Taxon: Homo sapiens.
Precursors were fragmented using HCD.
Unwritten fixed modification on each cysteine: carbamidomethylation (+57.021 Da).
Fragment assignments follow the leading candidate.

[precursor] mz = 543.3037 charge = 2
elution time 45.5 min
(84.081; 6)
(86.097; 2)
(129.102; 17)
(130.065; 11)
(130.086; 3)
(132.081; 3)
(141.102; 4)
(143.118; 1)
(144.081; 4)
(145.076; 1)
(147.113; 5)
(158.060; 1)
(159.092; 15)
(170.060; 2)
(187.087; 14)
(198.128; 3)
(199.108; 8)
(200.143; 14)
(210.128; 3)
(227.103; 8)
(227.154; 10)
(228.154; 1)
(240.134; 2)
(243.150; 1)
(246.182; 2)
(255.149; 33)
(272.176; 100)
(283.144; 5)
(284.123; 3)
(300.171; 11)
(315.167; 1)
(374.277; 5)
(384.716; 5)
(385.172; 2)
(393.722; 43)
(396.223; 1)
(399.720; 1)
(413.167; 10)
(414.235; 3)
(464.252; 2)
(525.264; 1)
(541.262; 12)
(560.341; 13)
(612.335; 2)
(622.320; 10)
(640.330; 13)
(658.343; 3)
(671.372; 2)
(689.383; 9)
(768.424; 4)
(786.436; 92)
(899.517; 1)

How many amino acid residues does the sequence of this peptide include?
Peptide length = 9 residues.

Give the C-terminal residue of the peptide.
K (lysine).

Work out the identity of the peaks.
ion	m/z
y1 +K	147.113
y2 +V	246.182
y3 +K	374.277
y5 +GE	560.341
y6 +E	689.383
y7 +P	786.436
y7^2	393.722
y8 +I	899.517
b2 +WI	300.171
y1-H2O	129.102
y1-NH3	130.086
y6-H2O	671.372
y7-H2O	768.424
y7-H2O^2	384.716
a2	272.176
int(PE-CO)	199.108
int(PE)	227.103
int(PEG)	284.123
int(GEK)	315.167
int(PEGE)	413.167
int(GEKV)	414.235
int(PEGEK)	541.262
int(PEGEKV)	640.330
K-NH3 immonium	84.081
L/I immonium	86.097
W immonium	159.092

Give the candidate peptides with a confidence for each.
WIPEGEKVK (confidence 0.99)

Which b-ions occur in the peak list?
b2.

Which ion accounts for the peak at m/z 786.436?
That peak, m/z 786.436, is y7: the last 7 residues (PEGEKVK), charge 1+.

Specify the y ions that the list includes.
y1, y2, y3, y5, y6, y7 and y8.